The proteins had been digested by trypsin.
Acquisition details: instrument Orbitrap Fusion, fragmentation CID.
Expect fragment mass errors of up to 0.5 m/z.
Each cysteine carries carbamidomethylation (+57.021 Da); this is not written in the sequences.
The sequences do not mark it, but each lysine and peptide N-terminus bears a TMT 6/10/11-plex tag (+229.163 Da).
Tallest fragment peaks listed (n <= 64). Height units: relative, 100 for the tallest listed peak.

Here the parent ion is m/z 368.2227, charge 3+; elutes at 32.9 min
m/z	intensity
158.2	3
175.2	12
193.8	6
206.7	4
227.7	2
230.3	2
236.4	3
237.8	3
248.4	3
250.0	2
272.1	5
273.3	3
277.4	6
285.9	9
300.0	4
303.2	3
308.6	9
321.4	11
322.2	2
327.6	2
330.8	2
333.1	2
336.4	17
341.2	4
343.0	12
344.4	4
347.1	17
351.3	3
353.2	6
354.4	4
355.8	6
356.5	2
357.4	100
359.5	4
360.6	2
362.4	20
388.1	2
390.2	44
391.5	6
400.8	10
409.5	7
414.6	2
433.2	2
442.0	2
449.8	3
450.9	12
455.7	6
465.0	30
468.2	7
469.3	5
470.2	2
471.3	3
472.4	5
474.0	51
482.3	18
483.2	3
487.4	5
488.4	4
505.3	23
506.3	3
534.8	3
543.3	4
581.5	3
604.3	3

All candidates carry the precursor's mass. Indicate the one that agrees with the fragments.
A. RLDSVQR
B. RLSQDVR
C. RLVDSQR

RLVDSQR, labeled C.

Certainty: 98%
Labelled peaks:
  357.4 b(4)^2
  390.2 y(3)
  465.0 b(6)^2
  505.3 y(4)
  362.4 precursor-H2O^3
  482.3 b(2)-NH3
  175.2 y(1)
  400.8 b(5)^2
  303.2 y(2)
  506.3 y(4)+i
  483.2 b(2)-NH3+i
  604.3 y(5)